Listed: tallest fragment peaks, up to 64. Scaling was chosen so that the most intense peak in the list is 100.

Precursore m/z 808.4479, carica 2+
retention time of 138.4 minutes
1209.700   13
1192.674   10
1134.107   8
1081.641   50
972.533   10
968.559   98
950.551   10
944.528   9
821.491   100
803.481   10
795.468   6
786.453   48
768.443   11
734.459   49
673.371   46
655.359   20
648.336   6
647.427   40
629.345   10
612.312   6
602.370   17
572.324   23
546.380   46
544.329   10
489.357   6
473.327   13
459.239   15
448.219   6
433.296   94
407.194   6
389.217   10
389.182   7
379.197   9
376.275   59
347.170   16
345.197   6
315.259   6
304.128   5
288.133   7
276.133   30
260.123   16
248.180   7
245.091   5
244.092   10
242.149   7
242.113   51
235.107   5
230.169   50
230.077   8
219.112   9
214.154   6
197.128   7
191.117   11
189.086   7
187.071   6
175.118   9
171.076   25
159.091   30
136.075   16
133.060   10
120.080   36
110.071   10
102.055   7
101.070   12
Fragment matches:
821.49  y_6
968.56  y_7
433.30  y_2
376.28  y_1
242.11  b_3-H2O
230.17  tag ion
1081.64  y_8
734.46  y_5
546.38  y_3
647.43  y_4
120.08  imm F
276.13  int. FQ
171.08  b_2-H2O
260.12  b_3
347.17  int. AFQ
1209.70  y_9
101.07  imm Q
191.12  int. AF-CO
389.22  int. FQL
1192.67  y_9-NH3
803.48  y_6-H2O
950.55  y_7-H2O
219.11  int. AF
379.20  a_4
242.15  int. QL
189.09  b_2
389.18  b_4-H2O
407.19  b_4
214.15  int. QL-CO
648.34  b_6
448.22  int. TAFQ
235.11  int. FS
Peptide: STAFQLFSSTLGK[TMT6plex] (firm)
Modified residues: a TMT 6/10/11-plex tag on K13
Calculated mass: 1614.8820 Da
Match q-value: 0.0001
Organism: Felis catus
Measured neutral mass: 1614.881 Da
Stretches of unproven order: S1-T2

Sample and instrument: Biological source: Felis catus. Recorded for this sample: material: kidney cortex. Digested with trypsin. Run on Orbitrap Fusion Lumos.